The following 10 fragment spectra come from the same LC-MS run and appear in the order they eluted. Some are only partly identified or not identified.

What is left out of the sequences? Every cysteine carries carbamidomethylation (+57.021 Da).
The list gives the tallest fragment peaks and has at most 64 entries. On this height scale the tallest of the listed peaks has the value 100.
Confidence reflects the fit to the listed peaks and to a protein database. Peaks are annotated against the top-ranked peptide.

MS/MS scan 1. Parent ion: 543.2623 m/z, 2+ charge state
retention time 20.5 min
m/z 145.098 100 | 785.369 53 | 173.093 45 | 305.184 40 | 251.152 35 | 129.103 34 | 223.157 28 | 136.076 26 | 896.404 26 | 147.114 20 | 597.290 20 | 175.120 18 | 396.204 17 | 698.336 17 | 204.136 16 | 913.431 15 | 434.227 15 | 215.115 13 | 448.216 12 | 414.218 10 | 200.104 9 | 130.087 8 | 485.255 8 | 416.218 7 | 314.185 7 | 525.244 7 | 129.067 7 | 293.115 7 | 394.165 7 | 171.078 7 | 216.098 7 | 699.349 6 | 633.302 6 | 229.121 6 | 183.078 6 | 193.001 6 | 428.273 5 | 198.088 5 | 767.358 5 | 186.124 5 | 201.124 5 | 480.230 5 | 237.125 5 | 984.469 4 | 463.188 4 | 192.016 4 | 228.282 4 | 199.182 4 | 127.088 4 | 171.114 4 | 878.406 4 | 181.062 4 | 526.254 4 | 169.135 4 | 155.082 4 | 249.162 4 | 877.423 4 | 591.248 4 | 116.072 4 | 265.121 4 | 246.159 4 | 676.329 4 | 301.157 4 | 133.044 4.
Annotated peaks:
147.11 → y1+
204.14 → y2+
305.18 → y3+
434.23 → y4+
597.29 → y5+
698.34 → y6+
785.37 → y7+
913.43 → y8+
984.47 → y9+
173.09 → b2+
129.10 → y1-H2O+
130.09 → y1-NH3+
186.12 → y2-H2O+
416.22 → y4-H2O+
767.36 → y7-H2O+
896.40 → y8-NH3+
448.22 → y8-H2O++
155.08 → b2-H2O+
145.10 → a2+
198.09 → internal QS-H2O
200.10 → internal AQ
216.10 → internal QS
237.13 → internal TY-CO
265.12 → internal TY
293.12 → internal YE
394.17 → internal TYE
136.08 → imm(Y)
Proposed sequence: TAQSTYETGK - very high
Modifications: none; Chemical formula: C45H72N12O19; Measured neutral mass: 1084.510 Da; Stretches of unproven order: none

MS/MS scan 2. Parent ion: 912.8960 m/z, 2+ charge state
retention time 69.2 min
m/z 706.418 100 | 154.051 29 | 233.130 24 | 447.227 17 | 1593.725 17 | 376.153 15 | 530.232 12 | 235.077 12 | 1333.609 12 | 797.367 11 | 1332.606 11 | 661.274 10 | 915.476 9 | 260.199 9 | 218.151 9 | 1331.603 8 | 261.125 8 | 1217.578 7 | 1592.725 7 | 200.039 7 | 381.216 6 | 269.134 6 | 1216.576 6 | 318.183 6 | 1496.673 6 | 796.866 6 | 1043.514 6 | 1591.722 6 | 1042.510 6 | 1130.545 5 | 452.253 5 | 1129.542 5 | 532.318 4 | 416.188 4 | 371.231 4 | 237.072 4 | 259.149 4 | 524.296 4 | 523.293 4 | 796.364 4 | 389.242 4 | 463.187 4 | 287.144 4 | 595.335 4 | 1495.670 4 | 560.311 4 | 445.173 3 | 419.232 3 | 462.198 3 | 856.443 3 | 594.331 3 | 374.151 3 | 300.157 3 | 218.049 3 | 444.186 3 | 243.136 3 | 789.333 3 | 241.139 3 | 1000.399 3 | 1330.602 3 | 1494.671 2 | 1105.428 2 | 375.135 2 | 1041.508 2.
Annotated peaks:
218.15 → y2+
381.22 → y3+
452.25 → y4+
523.29 → y5+
594.33 → y6+
1041.51 → y10+
1330.60 → y13+
235.08 → b2+
Proposed sequence: SM(+15.99)PYDSSGENFAAAYAK - high
Modifications: oxidation on M2; Chemical formula: C79H113N19O29S; Measured neutral mass: 1823.777 Da; Stretches of unproven order: S1-M2, P3-Y4, D5-S7, G8-F11, A16-K17

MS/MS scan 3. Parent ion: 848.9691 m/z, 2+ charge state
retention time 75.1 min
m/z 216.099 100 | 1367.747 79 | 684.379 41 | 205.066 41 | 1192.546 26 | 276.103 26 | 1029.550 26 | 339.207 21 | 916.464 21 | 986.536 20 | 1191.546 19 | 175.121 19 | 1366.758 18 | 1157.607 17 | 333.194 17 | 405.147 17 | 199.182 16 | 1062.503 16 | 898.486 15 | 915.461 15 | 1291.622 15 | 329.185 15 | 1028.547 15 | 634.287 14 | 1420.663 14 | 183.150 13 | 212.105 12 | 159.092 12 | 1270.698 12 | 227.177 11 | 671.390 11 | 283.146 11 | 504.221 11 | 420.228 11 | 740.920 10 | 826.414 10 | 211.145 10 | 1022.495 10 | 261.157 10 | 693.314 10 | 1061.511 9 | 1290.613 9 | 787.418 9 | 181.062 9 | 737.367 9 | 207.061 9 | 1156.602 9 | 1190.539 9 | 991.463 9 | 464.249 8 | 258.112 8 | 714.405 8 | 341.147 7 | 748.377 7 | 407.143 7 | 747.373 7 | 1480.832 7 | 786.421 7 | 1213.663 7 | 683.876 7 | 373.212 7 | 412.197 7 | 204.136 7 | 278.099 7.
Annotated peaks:
261.16 → y2+
986.54 → y9+
1213.66 → y11+
227.18 → b2+
199.18 → a2+
Proposed sequence: ILEQNLGAQENIINK - high
Modifications: none; Chemical formula: C73H125N21O25; Measured neutral mass: 1695.924 Da; Stretches of unproven order: E3-Q4, N5-L6, G7-I13, N14-K15
Looks chimeric with: M(+15.99)GAEVEADQLGDEWK (2+), giving b2+ 205.07, b3+ 276.10, y2+ 333.19, b4+ 405.15, y5+ 634.29, y10+ 1190.54

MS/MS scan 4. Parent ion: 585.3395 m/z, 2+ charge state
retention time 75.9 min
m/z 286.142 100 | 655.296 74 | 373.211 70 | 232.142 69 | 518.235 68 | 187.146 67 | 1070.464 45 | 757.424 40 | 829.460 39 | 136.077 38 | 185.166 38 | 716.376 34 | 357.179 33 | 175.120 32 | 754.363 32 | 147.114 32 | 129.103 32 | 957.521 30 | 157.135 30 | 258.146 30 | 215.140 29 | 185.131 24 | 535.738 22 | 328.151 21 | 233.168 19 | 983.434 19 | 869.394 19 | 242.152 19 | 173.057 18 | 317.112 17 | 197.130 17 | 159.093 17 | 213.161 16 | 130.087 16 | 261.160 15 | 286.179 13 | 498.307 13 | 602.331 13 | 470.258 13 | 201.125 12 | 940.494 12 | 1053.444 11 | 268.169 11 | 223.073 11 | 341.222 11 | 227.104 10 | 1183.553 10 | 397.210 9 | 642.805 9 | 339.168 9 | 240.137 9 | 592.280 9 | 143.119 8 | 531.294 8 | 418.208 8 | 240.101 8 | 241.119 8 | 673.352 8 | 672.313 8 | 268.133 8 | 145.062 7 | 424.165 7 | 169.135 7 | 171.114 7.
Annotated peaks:
175.12 → y1+
418.21 → y3+
531.29 → y4+
602.33 → y5+
716.38 → y6+
829.46 → y7+
957.52 → y8+
213.16 → b2+
341.22 → b3+
940.49 → y8-NH3+
470.26 → y8-H2O++
185.17 → a2+
Proposed sequence: VLQLNALQDR - very high
Modifications: none; Chemical formula: C50H88N16O16; Measured neutral mass: 1168.664 Da; Stretches of unproven order: V1-L2, Q8-D9
Looks chimeric with: DGLALTLSNDVHGNDGR (3+), giving b2+ 173.06, y2+ 232.14, b3+ 286.14, b4+ 357.18, y5+ 518.24, y6+ 655.30, y7+ 754.36, y8+ 869.39, y9+ 983.43, y10+ 1070.46, y11+ 1183.55

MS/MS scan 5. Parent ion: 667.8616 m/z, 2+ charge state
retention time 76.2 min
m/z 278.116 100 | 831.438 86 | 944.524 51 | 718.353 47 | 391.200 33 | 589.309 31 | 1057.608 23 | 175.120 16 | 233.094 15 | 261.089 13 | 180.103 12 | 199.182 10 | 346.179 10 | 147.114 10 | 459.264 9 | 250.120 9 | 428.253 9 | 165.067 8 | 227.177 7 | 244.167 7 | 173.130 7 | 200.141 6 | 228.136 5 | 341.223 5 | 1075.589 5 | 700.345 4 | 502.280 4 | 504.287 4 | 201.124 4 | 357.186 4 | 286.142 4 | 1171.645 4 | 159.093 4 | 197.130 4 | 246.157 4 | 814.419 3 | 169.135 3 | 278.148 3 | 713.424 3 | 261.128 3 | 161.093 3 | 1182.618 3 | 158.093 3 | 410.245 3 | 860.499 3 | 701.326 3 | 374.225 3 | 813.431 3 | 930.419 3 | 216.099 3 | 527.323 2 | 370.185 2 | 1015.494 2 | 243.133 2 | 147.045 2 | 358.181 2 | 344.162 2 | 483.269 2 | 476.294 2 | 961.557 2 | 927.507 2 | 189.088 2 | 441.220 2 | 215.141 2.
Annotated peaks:
175.12 → y1+
246.16 → y2+
502.28 → y4+
589.31 → y5+
718.35 → y6+
831.44 → y7+
944.52 → y8+
1057.61 → y9+
1171.65 → y10+
278.12 → b2+
391.20 → b3+
504.29 → b4+
158.09 → y1-NH3+
700.35 → y6-H2O+
701.33 → y6-NH3+
813.43 → y7-H2O+
814.42 → y7-NH3+
261.09 → b2-NH3+
250.12 → a2+
476.29 → a4+
199.18 → internal LL-CO
200.14 → internal NL-CO
216.10 → internal SQ
227.18 → internal LL
228.14 → internal NL
341.22 → internal NLL
Proposed sequence: YNLLLESQQAR - very high
Modifications: none; Chemical formula: C58H95N17O19; Measured neutral mass: 1333.709 Da; Stretches of unproven order: none

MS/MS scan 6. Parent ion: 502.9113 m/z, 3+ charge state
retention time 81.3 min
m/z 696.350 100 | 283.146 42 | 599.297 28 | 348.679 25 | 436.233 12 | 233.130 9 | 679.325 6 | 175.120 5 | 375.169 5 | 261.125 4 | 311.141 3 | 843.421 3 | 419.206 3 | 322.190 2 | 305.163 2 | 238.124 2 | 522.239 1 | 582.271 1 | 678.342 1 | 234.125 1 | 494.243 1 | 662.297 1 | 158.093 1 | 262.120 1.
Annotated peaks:
175.12 → y1+
158.09 → y1-NH3+
Proposed sequence: RGEDWSWLSASGR - low
Measured neutral mass: 1505.712 Da

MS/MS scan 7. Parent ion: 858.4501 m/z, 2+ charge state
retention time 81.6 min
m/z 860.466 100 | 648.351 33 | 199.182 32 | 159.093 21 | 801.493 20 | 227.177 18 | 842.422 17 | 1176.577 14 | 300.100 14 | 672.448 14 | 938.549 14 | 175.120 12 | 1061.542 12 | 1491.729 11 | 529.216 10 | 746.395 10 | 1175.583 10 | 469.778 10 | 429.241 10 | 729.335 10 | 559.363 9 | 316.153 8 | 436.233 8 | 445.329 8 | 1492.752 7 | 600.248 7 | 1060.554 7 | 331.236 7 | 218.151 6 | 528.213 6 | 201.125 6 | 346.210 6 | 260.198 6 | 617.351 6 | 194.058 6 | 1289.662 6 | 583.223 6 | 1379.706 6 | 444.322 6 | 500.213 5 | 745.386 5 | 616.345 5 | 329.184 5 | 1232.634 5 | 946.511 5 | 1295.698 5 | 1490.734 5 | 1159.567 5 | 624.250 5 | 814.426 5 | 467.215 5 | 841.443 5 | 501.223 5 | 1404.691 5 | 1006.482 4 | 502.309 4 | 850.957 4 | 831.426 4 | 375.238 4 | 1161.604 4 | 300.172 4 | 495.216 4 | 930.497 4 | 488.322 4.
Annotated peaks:
218.15 → y2+
346.21 → y3+
616.35 → y6+
745.39 → y7+
227.18 → b2+
429.24 → b4+
201.13 → y2-NH3+
329.18 → y3-NH3+
841.44 → y8-NH3+
199.18 → a2+
Proposed sequence: LLSDIDNSIENGVQAK - high
Modifications: none; Chemical formula: C72H122N20O28; Protein's organism: Bombyx mori; Measured neutral mass: 1714.886 Da; Stretches of unproven order: S3-D4, I5-I9, N11-V13, A15-K16

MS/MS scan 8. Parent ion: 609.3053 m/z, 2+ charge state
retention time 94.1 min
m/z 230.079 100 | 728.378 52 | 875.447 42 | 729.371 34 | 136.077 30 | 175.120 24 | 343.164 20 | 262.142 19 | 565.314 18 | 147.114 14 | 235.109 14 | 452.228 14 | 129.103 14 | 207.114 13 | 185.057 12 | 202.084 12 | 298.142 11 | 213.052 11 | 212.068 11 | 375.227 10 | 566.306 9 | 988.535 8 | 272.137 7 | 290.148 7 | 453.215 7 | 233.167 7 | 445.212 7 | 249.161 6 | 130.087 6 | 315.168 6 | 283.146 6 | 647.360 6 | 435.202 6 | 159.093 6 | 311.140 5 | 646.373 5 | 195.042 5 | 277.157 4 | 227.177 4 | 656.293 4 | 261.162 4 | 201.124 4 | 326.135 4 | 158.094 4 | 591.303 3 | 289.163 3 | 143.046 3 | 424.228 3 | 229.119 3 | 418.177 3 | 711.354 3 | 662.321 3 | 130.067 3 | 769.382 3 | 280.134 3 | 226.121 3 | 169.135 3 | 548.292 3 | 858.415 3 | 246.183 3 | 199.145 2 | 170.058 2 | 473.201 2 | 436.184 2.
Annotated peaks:
175.12 → y1+
289.16 → y2+
452.23 → y3+
565.31 → y4+
728.38 → y5+
875.45 → y6+
988.54 → y7+
230.08 → b2+
343.16 → b3+
158.09 → y1-NH3+
272.14 → y2-NH3+
435.20 → y3-NH3+
548.29 → y4-NH3+
711.35 → y5-NH3+
858.42 → y6-NH3+
212.07 → b2-H2O+
213.05 → b2-NH3+
326.14 → b3-NH3+
473.20 → b4-NH3+
202.08 → a2+
315.17 → a3+
233.17 → internal LF-CO
249.16 → internal YI-CO
261.16 → internal LF
277.16 → internal YI
283.15 → internal FY-CO
311.14 → internal FY
424.23 → internal LFY
136.08 → imm(Y)
Proposed sequence: DNLFYIYNR - very high
Modifications: none; Chemical formula: C57H80N14O16; Measured neutral mass: 1216.596 Da; Stretches of unproven order: D1-N2

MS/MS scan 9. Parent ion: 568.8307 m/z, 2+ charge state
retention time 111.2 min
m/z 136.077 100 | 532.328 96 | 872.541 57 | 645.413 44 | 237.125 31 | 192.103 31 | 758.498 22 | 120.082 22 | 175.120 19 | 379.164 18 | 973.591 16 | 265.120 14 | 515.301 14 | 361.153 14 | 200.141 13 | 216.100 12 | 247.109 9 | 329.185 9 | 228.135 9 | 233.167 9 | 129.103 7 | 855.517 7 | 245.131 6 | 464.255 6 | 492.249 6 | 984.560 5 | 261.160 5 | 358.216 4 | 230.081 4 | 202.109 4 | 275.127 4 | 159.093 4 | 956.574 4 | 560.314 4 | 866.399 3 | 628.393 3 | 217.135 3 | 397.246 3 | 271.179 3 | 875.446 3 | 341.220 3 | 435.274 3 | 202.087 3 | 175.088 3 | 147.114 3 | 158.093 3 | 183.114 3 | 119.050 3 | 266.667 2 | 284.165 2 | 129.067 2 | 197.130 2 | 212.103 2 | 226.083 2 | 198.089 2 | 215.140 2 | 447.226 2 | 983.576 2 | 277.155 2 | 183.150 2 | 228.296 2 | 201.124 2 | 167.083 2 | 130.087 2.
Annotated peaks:
175.12 → y1+
435.27 → y3+
532.33 → y4+
266.67 → y4++
645.41 → y5+
758.50 → y6+
872.54 → y7+
973.59 → y8+
265.12 → b2+
379.16 → b3+
492.25 → b4+
158.09 → y1-NH3+
271.18 → y2-NH3+
515.30 → y4-NH3+
855.52 → y7-NH3+
247.11 → b2-H2O+
361.15 → b3-H2O+
237.13 → a2+
464.26 → a4+
560.31 → precursor-NH3++
198.09 → internal TN-H2O
200.14 → internal NL-CO
216.10 → internal TN
217.14 → internal PF-CO
228.14 → internal NL
233.17 → internal FL-CO
245.13 → internal PF
261.16 → internal FL
329.19 → internal TNL
341.22 → internal NLL
358.22 → internal LPF
120.08 → imm(F)
136.08 → imm(Y)
Proposed sequence: YTNLLPFLR - very high
Modifications: none; Chemical formula: C55H85N13O13; Protein's organism: Bombyx mori; Measured neutral mass: 1135.647 Da; Stretches of unproven order: F7-L8

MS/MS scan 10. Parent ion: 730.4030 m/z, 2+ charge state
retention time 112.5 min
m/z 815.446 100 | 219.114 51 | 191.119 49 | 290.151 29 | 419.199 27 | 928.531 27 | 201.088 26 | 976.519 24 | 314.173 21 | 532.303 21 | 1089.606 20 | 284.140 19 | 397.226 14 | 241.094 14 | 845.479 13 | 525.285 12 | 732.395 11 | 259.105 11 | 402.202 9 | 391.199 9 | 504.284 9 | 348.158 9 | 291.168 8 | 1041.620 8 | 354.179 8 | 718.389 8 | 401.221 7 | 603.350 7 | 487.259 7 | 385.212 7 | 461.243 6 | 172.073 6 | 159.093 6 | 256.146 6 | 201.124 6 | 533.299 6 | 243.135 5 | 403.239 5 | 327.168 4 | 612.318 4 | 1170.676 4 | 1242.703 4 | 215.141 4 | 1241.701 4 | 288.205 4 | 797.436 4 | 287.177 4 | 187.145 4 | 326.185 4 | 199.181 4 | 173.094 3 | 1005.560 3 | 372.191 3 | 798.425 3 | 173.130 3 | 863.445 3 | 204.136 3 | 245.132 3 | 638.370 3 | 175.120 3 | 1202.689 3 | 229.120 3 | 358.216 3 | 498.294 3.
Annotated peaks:
204.14 → y2+
291.17 → y3+
532.30 → y5+
718.39 → y6+
815.45 → y7+
928.53 → y8+
1041.62 → y9+
1170.68 → y10+
1241.70 → y11+
219.11 → b2+
290.15 → b3+
419.20 → b4+
401.22 → y4-H2O+
402.20 → y4-NH3+
797.44 → y7-H2O+
798.43 → y7-NH3+
191.12 → a2+
391.20 → a4+
173.09 → internal AE-CO
201.09 → internal AE
215.14 → internal EI-CO
243.14 → internal EI
256.15 → internal PW-CO
284.14 → internal PW
314.17 → internal AEI
348.16 → internal FAE
397.23 → internal IPW
461.24 → internal FAEI
525.29 → internal PWIQ
612.32 → internal PWIQS
159.09 → imm(W)
1242.70 → y11+ 13C
Proposed sequence: AFAEIIPWIQSGK - very high
Modifications: none; Chemical formula: C70H106N16O18; Protein's organism: Bombyx mori; Measured neutral mass: 1458.791 Da; Stretches of unproven order: A1-F2, I9-Q10, G12-K13

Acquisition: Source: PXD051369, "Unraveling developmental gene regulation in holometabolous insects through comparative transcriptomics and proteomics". The sample originates from Bombyx mori. Experimental condition: material: whole animal; time: egg, freshly laid (white); stage: egg. The digesting enzyme was trypsin. Instrument: Orbitrap Exploris 480 (fragmentation by HCD).